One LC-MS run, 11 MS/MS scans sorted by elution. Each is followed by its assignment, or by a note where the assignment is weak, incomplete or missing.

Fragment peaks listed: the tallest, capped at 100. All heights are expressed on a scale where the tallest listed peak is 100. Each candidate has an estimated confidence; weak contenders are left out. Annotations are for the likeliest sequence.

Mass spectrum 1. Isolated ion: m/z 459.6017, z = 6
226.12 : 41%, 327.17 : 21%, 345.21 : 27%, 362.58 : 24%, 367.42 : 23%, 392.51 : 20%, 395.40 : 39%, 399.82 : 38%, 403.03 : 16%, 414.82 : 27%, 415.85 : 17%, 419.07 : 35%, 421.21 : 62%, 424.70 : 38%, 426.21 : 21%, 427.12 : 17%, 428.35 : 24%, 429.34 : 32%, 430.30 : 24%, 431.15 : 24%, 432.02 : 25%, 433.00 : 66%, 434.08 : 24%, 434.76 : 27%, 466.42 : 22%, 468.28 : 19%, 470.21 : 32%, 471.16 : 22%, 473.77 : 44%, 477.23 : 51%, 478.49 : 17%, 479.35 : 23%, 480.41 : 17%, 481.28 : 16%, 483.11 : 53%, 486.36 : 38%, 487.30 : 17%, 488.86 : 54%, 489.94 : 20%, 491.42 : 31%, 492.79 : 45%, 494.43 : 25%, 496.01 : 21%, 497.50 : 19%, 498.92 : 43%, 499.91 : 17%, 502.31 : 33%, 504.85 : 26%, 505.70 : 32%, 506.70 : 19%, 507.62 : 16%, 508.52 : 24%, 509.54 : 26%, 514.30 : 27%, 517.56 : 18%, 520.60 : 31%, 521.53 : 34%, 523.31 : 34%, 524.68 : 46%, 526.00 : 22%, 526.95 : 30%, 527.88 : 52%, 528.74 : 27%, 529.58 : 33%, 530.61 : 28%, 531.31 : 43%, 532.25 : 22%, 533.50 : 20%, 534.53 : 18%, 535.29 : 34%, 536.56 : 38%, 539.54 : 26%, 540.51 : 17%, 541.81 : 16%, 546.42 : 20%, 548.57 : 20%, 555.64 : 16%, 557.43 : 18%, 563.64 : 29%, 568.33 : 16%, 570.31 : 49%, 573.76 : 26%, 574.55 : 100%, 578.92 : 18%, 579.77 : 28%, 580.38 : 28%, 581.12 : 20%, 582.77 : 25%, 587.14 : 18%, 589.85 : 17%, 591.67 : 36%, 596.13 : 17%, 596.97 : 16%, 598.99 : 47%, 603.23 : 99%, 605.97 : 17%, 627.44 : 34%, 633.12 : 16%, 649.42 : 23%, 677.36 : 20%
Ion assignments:
mz,ion
345.21,y3
Peptide matches: {"DKNLKVRVNNN[+0.9840]GKISSKKGVNLPKT": "50%", "DKNLKVRVNN[+0.9840]NGKISSKKGVNLPKT": "20%", "DKNLKVRVN[+0.9840]NNGKISSKKGVNLPKT": "15%", "DKNLKVRVNNNGKISSKKGVN[+0.9840]LPKT": "10%"}
From protein: Pyruvate kinase (pyk1, Q10208) | Location: 167-191

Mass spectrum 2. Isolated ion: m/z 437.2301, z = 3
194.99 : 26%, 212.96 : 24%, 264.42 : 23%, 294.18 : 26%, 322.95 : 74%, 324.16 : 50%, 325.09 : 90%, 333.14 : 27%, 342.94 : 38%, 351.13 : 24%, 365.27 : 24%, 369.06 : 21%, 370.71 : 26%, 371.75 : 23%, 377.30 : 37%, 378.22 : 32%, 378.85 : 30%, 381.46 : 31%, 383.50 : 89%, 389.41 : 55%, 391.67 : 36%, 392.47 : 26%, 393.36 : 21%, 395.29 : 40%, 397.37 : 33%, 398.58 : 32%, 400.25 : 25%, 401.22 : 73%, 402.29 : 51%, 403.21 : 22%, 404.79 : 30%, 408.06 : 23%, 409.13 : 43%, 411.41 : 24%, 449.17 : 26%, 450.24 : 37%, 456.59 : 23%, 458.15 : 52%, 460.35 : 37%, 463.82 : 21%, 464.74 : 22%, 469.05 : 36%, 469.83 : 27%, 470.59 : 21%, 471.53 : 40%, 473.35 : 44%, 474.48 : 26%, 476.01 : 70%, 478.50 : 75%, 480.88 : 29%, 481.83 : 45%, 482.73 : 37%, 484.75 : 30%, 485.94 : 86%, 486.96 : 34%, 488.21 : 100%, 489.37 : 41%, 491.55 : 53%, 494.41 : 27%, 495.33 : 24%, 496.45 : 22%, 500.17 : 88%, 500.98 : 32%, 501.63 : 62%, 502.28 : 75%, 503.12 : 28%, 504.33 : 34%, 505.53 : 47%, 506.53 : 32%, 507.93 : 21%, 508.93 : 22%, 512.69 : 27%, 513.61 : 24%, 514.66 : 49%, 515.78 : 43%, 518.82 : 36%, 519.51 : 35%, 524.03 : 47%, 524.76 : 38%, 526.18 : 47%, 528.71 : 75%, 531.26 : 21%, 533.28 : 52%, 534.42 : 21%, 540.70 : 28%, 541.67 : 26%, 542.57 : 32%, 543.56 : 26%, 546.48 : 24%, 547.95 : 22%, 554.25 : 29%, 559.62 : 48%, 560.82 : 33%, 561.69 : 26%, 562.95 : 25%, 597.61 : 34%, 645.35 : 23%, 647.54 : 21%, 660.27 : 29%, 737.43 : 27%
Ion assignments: -
Peptide matches: no peptide assigned

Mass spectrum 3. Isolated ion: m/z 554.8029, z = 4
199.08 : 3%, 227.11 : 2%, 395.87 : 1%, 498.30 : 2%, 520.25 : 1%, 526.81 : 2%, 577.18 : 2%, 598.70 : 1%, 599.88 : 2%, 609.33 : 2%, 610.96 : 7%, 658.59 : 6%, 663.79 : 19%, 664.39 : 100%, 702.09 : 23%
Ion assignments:
mz,ion
610.96,y16+++
664.39,y17+++
702.09,y18+++
199.08,a2
Peptide matches: {"IIC[+57.0215]TIGPKSNNVETLC[+57.0215]KLR": "90%"}
Calculated monoisotopic mass: 2215.1817 Da | Bonds covered: 3 of 18 | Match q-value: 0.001 | From protein: Pyruvate kinase (pyk1, Q10208) | Location: 30-48 | Specificity: one end was not made by the enzyme | Stretches of unproven order: T4-R19

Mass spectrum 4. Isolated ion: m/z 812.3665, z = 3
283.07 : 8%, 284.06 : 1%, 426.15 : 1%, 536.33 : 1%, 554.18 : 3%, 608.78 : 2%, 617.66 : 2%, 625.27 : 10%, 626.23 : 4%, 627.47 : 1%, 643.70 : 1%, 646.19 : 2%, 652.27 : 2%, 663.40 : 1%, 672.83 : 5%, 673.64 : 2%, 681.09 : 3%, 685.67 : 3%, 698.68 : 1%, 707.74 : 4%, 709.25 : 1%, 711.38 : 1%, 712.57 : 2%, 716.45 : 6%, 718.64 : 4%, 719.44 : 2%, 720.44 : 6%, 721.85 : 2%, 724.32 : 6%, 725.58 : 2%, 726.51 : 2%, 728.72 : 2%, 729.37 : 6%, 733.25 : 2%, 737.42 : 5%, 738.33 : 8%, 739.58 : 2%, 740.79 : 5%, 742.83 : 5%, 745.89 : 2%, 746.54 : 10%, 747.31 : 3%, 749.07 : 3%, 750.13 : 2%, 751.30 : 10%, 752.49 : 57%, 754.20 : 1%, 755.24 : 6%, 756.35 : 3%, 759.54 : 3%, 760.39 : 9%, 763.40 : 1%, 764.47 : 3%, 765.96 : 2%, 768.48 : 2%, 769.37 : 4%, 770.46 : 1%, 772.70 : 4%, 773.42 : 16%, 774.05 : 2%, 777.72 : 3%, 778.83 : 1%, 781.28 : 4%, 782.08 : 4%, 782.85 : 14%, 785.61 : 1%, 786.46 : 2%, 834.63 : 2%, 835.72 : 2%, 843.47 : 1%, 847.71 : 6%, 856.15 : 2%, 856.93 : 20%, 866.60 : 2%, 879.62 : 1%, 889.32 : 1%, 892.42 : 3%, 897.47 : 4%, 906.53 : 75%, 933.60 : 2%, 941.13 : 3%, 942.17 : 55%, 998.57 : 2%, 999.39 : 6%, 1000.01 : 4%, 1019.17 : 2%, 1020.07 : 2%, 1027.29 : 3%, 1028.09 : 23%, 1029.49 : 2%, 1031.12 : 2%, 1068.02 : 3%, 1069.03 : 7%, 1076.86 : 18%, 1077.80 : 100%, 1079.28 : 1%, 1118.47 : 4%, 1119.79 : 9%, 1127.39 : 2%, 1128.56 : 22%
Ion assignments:
mz,ion
283.07,y2
554.18,y5
625.27,y6
724.32,y7
716.45,y14++
773.42,y16++
1118.47,b10
652.27,b12++
1076.86,b21++
752.49,b22+++
626.23,y6 13C
Peptide matches: {"DVC[+57.0215]ARC[+57.0215]QGGNNAGHTIVAN[+0.9840]GVTY": "50%", "DVC[+57.0215]ARC[+57.0215]QGGNN[+0.9840]AGHTIVANGVTY": "10%", "DVC[+57.0215]ARC[+57.0215]QGGN[+0.9840]NAGHTIVANGVTY": "5%"}

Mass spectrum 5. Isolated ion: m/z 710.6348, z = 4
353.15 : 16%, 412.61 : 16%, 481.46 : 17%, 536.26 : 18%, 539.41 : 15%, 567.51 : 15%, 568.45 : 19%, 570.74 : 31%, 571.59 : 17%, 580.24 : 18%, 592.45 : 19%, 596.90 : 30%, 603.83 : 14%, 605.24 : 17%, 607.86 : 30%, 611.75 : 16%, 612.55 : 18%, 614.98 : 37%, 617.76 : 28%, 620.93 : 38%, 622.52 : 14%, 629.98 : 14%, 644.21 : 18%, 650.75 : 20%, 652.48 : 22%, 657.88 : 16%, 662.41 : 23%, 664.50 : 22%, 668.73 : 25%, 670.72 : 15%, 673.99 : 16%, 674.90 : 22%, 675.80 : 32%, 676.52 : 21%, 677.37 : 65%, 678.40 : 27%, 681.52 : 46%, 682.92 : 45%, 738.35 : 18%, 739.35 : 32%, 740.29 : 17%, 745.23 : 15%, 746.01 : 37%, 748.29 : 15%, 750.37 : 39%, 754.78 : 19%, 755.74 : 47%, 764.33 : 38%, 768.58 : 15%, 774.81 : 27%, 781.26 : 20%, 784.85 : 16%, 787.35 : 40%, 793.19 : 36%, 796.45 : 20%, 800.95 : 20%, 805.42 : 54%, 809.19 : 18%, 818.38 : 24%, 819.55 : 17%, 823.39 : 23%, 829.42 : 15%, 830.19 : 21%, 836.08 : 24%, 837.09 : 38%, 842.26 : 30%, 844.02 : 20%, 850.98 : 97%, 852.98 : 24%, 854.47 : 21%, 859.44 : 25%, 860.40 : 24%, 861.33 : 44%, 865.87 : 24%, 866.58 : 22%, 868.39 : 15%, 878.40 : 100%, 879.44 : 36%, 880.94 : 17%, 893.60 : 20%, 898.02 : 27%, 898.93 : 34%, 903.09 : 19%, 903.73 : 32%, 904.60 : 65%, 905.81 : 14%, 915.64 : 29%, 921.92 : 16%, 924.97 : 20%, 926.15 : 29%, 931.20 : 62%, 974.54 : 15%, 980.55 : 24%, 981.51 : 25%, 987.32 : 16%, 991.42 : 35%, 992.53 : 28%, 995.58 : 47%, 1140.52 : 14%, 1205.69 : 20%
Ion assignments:
mz,ion
580.24,y4
677.37,y5
764.33,y6
878.40,y7
991.42,y8
1205.69,y10
681.52,y12++
850.98,y15++
620.93,y16+++
787.35,y20+++
353.15,b4
738.35,b7
1140.52,b10
570.74,b10++
675.80,b12++
768.58,b14++
868.39,b16++
924.97,b17++
981.51,b18++
678.40,y5 13C
879.44,y7 13C
992.53,y8 13C
Peptide matches: {"[+26.0157]-PAGTKEQIEC[+57.0215]PLKGVTLLNSPRYNK": "85%"}
Calculated monoisotopic mass: 2838.5062 Da | Bonds covered: 15 of 24 | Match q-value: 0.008 | From protein: NAD-dependent malic enzyme (mae2, P40375) | Location: 2-26 | Stretches of unproven order: P1-T4, E6-Q7, I8-E9, P11-L12, R22-K25

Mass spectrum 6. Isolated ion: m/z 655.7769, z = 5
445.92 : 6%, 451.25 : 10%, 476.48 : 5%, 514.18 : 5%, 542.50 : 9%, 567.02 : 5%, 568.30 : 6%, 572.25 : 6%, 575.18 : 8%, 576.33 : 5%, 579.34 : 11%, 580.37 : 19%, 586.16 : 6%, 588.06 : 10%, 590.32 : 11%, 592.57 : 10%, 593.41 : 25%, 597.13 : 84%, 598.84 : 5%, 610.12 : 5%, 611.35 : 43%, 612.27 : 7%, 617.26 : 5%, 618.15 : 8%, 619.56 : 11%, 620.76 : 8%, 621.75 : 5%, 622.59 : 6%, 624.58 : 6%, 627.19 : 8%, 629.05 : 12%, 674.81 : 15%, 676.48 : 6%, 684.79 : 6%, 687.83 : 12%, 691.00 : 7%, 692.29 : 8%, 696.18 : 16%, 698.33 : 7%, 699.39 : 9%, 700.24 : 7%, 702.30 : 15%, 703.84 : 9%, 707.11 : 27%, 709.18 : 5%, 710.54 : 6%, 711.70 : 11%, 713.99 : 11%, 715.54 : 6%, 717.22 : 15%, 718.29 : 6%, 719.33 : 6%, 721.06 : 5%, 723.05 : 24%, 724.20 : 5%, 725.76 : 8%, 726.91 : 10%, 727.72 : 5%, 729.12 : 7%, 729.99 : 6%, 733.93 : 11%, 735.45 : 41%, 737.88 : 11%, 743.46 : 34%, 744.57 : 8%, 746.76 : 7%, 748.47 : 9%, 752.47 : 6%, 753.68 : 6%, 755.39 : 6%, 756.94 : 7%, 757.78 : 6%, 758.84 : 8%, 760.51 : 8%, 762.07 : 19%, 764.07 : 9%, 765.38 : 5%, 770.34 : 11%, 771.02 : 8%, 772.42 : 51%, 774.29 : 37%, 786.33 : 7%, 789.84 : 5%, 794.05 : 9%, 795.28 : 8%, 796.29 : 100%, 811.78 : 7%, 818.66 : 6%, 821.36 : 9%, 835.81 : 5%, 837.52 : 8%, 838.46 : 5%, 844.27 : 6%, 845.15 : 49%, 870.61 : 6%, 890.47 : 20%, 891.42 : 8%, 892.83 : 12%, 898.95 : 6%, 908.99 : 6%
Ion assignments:
mz,ion
451.25,y3
580.37,y4
743.46,y5
890.47,y6
542.50,b9++
744.57,y5 13C
891.42,y6 13C
Peptide matches: {"DKIIPKQFLKTIKRTGLGQFAFYEIRY selected as M+1": "80%"}

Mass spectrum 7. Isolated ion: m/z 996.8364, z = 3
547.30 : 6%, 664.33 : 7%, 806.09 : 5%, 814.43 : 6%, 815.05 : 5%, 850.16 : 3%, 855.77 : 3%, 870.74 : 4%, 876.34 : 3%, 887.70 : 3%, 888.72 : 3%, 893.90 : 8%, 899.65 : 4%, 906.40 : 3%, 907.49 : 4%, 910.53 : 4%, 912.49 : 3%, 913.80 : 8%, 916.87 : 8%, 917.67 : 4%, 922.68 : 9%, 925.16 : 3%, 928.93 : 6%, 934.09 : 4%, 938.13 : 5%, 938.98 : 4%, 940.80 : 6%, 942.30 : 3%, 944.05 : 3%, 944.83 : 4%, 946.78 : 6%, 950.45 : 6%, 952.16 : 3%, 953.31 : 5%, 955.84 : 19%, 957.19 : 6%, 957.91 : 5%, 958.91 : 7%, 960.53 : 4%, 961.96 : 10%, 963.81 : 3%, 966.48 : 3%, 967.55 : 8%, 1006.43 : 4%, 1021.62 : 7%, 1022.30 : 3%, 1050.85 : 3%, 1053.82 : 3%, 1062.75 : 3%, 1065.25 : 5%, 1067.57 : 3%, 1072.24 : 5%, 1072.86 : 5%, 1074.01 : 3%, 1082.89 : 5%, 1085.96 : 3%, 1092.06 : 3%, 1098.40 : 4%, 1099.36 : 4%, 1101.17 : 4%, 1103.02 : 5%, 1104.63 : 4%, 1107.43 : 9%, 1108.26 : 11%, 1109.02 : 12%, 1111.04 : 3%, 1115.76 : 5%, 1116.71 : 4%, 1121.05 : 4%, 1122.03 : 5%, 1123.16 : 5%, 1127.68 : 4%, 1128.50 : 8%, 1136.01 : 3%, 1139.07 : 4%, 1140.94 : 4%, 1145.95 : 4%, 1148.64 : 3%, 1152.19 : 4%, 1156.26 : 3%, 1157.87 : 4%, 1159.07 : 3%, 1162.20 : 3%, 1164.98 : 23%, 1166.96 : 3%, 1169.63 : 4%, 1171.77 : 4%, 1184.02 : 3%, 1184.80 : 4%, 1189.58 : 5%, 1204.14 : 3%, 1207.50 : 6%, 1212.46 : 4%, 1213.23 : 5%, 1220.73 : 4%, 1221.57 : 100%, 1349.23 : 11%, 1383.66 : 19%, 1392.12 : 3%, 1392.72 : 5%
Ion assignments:
mz,ion
547.30,y6
1383.66,b13
913.80,b17++
1107.43,b21++
1164.98,b22++
1221.57,b23++
1349.23,b26++
961.96,b28+++
Peptide matches: {"DVSAERWRAAALGNLSQSETAN[+0.9840]LPSASVS": "40%", "DVSAERWRAAALGN[+0.9840]LSQSETANLPSASVS": "25%", "DVSAERWRAAALGNLSQSETANLPSASVS selected as M+1": "20%", "DVSAERWRAAALGNLSQ[+0.9840]SETANLPSASVS": "5%"}
From protein: Chromatin structure-remodeling complex subunit sfh1 (sfh1, Q9USM3) | Location: 329-357

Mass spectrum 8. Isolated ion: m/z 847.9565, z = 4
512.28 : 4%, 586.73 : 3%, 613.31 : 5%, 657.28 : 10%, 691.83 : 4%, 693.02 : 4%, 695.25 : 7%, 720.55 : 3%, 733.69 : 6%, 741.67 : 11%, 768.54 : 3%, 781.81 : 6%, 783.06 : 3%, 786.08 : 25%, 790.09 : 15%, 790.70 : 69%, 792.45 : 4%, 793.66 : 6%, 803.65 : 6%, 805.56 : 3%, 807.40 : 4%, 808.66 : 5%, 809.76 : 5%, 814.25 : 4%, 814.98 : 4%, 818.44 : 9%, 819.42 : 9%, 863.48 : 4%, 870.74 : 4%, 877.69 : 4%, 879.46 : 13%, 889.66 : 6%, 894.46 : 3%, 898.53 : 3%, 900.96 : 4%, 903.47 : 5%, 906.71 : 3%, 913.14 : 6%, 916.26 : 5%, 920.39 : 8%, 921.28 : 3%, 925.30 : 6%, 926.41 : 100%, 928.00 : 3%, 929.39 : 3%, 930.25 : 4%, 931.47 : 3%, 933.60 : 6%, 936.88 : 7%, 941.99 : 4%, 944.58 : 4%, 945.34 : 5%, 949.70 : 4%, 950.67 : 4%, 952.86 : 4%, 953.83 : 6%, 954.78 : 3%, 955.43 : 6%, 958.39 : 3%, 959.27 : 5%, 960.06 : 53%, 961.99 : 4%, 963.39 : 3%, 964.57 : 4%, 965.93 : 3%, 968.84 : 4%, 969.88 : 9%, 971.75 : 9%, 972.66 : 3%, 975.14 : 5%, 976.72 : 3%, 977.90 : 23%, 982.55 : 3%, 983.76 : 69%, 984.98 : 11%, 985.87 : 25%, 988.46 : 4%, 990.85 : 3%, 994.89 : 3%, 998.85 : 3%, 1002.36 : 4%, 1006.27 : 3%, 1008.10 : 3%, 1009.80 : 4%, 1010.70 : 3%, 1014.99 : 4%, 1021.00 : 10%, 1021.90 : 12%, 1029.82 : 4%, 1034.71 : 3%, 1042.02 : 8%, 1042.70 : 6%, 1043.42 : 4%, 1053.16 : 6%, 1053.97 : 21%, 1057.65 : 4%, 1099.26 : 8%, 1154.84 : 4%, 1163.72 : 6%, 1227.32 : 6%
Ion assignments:
mz,ion
1042.70,y8
879.46,y14++
657.28,y16+++
1042.02,y17++
818.44,y20+++
Peptide matches: {"DDPIATPLIKQLNPDFVKPSRPFMRLSYE selected as M+1": "40%"}

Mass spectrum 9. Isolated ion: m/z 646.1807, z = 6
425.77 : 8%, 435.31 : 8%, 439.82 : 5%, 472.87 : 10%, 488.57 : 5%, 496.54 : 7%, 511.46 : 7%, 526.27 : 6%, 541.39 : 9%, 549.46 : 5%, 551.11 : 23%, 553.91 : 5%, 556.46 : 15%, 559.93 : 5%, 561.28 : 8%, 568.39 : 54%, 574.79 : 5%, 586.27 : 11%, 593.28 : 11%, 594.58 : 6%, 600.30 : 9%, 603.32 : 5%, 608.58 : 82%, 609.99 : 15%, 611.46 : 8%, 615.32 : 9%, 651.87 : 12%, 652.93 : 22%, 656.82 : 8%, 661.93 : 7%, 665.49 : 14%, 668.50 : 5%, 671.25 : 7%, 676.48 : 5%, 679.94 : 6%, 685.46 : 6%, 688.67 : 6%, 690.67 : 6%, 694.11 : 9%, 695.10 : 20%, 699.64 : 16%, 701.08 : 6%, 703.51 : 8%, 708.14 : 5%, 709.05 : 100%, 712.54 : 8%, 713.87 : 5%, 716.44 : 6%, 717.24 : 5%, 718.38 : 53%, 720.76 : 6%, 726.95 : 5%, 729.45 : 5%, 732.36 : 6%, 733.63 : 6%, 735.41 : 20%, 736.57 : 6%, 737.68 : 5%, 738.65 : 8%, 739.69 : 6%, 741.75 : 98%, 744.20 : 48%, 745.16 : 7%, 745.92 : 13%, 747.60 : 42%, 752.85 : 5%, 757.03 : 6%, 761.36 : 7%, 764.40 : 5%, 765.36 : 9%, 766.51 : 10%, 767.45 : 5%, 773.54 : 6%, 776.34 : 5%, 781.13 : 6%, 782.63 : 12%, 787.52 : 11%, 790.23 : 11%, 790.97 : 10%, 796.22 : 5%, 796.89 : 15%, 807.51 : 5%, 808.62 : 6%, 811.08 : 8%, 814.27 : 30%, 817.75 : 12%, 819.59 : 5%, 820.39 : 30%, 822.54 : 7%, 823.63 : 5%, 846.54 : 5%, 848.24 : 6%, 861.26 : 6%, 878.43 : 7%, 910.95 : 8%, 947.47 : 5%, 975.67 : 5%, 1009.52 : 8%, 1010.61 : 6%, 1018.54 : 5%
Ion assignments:
mz,ion
608.58,y10++
651.87,y11++
744.20,y13++
541.39,b5
822.54,b8
718.38,b20+++
Peptide matches: {"DAKLLPAIKAIPNMKEYLAASFALSN[+0.9840]GDRPHLMKF": "60%"}

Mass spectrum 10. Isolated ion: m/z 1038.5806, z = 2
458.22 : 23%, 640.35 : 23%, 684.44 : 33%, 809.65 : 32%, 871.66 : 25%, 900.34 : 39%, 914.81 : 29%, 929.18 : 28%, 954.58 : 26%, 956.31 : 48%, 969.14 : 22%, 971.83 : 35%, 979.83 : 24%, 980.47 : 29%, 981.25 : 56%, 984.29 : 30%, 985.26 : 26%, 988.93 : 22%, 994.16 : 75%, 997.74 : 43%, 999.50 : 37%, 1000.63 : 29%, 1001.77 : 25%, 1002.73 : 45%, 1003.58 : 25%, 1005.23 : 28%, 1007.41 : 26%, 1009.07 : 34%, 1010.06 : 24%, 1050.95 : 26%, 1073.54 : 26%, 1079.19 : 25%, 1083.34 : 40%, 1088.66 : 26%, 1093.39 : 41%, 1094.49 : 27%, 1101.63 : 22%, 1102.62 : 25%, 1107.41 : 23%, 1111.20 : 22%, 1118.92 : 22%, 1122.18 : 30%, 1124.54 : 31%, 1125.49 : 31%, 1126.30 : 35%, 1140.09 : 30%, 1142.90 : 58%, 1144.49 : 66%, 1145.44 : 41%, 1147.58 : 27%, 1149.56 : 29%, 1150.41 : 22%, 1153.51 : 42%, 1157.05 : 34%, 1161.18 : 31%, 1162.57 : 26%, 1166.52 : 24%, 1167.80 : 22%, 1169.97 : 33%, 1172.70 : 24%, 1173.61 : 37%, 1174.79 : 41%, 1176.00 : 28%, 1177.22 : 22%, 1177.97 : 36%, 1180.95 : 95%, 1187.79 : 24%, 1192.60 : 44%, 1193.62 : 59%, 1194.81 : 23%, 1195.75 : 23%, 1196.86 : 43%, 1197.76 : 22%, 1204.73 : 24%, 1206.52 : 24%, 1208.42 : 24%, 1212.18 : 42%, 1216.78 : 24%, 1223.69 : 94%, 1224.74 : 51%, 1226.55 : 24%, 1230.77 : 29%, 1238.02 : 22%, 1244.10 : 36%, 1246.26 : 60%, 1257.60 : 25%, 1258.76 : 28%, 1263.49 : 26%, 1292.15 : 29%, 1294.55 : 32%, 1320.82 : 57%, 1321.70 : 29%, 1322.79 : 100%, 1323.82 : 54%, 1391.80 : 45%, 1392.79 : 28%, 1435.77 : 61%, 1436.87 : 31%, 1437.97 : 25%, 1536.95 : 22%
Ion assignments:
mz,ion
640.35,y7
1192.60,y12
1320.82,y13
1391.80,y14
809.65,y16++
458.22,b4
684.44,b6
1223.69,b11
1322.79,b12
1435.77,b13
1536.95,b14
1195.75,a11
1224.74,b11 13C
1321.70,y13 13C
1323.82,b12 13C
1392.79,y14 13C
1436.87,b13 13C
Peptide matches: {"DNIDLIAKRLAVLTSGFTGA selected as M+1": "99%"}
Calculated monoisotopic mass: 2074.1423 Da | Bonds covered: 8 of 19 | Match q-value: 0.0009 | From protein: Mitochondrial inner membrane m-AAA protease component yta12 (yta12, Q9HGM3) | Location: 487-506 | Stretches of unproven order: D1-D4, R9-A11, S15-A20

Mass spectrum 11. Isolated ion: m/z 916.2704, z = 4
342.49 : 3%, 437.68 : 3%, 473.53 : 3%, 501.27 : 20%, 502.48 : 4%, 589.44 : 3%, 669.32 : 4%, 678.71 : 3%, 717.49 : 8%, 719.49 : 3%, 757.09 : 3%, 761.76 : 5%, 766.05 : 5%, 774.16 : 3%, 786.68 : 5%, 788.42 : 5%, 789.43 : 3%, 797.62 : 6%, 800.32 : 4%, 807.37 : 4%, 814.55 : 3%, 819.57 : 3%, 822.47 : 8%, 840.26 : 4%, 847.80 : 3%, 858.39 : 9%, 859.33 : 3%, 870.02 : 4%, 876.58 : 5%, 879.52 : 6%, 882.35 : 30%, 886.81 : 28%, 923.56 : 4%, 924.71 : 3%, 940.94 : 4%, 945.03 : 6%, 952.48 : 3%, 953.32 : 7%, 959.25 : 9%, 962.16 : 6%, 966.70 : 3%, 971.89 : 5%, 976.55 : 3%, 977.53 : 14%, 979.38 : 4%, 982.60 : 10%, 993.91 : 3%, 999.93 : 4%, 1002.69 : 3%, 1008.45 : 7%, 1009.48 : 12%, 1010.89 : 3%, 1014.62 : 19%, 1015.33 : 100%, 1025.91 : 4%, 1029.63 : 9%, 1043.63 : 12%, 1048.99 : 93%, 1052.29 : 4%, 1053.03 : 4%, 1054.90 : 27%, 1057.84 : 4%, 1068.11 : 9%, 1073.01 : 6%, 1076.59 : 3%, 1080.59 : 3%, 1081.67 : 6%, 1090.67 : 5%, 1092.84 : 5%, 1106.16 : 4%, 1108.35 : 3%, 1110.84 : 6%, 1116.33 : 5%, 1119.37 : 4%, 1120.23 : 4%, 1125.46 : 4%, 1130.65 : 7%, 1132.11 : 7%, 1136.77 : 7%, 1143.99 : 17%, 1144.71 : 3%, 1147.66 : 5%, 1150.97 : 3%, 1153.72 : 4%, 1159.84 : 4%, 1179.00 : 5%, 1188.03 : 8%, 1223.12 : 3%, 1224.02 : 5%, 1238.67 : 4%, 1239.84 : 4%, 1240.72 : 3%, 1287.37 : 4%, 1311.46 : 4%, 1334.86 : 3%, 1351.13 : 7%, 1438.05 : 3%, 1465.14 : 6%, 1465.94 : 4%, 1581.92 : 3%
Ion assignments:
mz,ion
589.44,y5
717.49,y6
788.42,y7
962.16,y19++
1132.11,y22++
501.27,b5
923.56,b9
1081.67,b21++
1068.11,b31+++
1143.99,b33+++
982.60,y9-H2O or a10
Peptide matches: {"DASNLPLLVSFIQLVKPGLGVDEALAVLAKQNNLT selected as M+1": "90%"}
Calculated monoisotopic mass: 3660.0502 Da | Bonds covered: 10 of 34 | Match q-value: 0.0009 | From protein: Probable sulfite reductase [NADPH] flavoprotein component (SPCC584.01c, Q09878) | Location: 500-534 | Stretches of unproven order: D1-L5, P6-V9, S10-Q13, L14-K16, P17-V21, D22-L28, L34-T35

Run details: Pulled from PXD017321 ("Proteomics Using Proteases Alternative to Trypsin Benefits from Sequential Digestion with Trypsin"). Organism(s): Schizosaccharomyces pombe OY26. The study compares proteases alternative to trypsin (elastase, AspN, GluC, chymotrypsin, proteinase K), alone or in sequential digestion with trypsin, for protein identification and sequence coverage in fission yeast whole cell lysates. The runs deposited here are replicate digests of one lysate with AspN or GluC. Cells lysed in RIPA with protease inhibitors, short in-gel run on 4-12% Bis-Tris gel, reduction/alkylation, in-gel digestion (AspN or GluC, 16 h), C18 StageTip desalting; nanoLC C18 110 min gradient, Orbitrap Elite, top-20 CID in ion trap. Sample conditions: strain: oy26; material: whole cell lysate; extract: in-gel digest with AspN. The proteins were cleaved with Asp-N. The mass spectrometer used was LTQ Orbitrap Elite, with CID as the fragmentation method. Low-resolution MS/MS; allow 0.5 m/z on fragment masses.